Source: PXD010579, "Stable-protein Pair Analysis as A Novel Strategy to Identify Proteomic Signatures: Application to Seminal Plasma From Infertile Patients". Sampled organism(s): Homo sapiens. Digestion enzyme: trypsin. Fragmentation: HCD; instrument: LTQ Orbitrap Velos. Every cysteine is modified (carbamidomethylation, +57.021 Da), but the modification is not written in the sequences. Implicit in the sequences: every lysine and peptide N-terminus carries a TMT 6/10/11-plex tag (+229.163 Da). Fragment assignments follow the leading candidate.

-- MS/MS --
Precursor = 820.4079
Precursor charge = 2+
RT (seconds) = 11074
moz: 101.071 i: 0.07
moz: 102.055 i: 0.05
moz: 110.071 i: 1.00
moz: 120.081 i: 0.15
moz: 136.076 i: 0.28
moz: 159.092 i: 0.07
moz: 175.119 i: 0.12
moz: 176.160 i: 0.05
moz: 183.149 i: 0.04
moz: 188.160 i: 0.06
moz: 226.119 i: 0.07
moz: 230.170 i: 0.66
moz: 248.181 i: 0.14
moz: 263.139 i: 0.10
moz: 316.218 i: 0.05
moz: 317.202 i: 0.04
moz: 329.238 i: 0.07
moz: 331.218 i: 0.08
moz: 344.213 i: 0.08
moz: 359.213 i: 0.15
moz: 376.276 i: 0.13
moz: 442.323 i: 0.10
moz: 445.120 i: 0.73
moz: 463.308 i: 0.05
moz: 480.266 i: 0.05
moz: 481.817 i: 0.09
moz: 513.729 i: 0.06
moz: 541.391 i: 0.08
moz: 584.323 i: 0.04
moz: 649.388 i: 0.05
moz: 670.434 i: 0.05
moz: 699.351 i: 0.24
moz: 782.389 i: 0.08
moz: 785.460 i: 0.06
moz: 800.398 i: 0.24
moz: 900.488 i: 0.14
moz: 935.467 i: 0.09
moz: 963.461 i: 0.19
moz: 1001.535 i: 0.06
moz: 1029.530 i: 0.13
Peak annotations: 329.24: b1 | 442.32: b2 | 541.39: b3 | 670.43: b4 | 785.46: b5 | 900.49: b6 | 1029.53: b7 | 1001.54: a7 | 101.07: immonium Q | 102.06: immonium E | 120.08: immonium F | 230.17: tag ion
Assignment: VLVEDDEIM(ox)QGF
Reliability: 85%
Calculated monoisotopic mass: 1638.8014 Da; Intensity explained: 27%; Bond coverage: 7 of 11; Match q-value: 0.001; Species: Homo sapiens; Stretches of unproven order: I8-F12